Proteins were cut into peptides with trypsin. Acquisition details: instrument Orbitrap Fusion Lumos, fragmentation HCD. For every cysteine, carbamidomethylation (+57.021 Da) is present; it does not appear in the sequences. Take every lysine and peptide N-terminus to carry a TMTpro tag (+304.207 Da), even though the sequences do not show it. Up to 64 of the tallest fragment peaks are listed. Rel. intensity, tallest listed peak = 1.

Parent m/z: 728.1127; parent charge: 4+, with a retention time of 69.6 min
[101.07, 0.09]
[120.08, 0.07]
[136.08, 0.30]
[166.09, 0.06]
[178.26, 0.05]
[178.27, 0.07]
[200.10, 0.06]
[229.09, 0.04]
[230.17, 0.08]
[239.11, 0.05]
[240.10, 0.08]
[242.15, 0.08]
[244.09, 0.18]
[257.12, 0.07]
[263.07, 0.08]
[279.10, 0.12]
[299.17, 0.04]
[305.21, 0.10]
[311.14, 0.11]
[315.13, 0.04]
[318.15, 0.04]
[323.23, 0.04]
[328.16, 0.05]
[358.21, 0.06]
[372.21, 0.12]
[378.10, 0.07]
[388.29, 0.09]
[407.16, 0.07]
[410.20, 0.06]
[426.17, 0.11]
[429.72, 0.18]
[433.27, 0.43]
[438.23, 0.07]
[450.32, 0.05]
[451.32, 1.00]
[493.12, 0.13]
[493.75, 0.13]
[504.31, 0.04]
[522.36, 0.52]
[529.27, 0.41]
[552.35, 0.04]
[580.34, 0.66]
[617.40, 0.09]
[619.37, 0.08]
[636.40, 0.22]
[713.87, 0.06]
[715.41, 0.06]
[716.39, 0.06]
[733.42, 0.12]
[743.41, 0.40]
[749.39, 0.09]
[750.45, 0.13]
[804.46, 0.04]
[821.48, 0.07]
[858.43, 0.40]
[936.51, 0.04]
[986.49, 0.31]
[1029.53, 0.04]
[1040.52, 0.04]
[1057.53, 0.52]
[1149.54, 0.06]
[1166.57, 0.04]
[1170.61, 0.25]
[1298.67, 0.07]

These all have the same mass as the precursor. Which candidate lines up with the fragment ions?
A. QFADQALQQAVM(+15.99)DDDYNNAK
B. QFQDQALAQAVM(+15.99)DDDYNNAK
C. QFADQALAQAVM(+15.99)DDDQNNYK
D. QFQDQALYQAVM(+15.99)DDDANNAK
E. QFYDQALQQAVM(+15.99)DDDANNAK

Option E, QFYDQALQQAVM(+15.99)DDDANNAK. Count the b and y ions that match: 6 for A, 6 for B, 3 for C, 10 for D and 15 for E.

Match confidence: 0.99
What each peak is: y1 +K 451.32; y2 +A 522.36; y3 +N 636.40; y4 +N 750.45; y5 +A 821.48; y6 +D 936.51; y8 +DD 1166.57; b1 +Q 433.27; b2 +F 580.34; b3 +Y 743.41; b4 +D 858.43; b5 +Q 986.49; b6 +A 1057.53; b7 +L 1170.61; b8 +Q 1298.67; y3-NH3 619.37; y4-NH3 733.42; y5-NH3 804.46; y8-NH3 1149.54; a2 552.35; a3 715.41; a6 1029.53; internal-QA 200.10; internal-NN 229.09; internal-LQ 242.15; internal-DQ 244.09; internal-QQ 257.12; internal-M(+15.99)D 263.07; internal-YD 279.10; internal-QAV 299.17; internal-DQA 315.13; internal-AVM(+15.99) 318.15; internal-QQA 328.16; internal-M(+15.99)DD 378.10; internal-YDQ 407.16; internal-FYD 426.17; internal-M(+15.99)DDD 493.12; imm. Q 101.07; imm. F 120.08; imm. Y 136.08; whole tag 305.21